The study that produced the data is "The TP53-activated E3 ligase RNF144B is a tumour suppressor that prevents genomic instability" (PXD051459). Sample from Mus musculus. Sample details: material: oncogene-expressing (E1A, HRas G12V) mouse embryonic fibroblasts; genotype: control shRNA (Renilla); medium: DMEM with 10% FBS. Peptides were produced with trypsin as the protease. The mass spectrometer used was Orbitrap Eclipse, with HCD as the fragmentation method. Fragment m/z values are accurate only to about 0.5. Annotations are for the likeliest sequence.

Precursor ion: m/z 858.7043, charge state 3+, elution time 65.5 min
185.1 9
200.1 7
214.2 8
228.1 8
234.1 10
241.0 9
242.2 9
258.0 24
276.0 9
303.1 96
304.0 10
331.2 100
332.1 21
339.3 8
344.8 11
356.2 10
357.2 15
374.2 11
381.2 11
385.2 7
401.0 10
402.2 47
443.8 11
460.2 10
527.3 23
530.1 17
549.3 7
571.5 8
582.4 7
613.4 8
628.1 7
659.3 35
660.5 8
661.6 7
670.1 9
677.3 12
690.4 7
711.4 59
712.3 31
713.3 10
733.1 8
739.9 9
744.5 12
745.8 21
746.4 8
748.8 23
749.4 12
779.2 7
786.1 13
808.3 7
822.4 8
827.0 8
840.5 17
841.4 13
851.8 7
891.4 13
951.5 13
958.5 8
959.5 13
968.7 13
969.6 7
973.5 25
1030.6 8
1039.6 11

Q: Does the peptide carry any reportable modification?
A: Yes, this peptide carries acetylation on the N-terminus and carbamidomethylation on C8.

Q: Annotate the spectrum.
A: 234.1: y2 +SK, 331.2: y3 +P, 527.3: y5 +PV, 711.4: y7 +PS, 356.2: y7^2, 840.5: y8 +E, 968.7: y9 +Q, 1039.6: y10 +A, 748.8: y15^2, 958.5: y19^2, 303.1: b2 +[+42.0106]-ME, 402.2: b3 +V, 530.1: b4 +Q, 659.3: b5 +E, 746.4: b6 +S, 822.4: y8-H2O, 951.5: y9-NH3, 374.2: a3, 739.9: b13^2 or y15-H2O^2, 660.5: b5 iso1, 712.3: y7 iso1, 969.6: y9 iso1

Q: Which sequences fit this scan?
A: [+42.0106]-MEVQESGC[+57.0215]DPSESGAQEPSPVPSK
Reliability: 99%

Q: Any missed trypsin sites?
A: Zero missed sites.

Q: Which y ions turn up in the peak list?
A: y2, y3, y5, y7, y8, y9, y10, y15 and y19.

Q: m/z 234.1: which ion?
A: m/z: 234.1 | Ion: y2 | Description: the last 2 residues (SK), charge 1+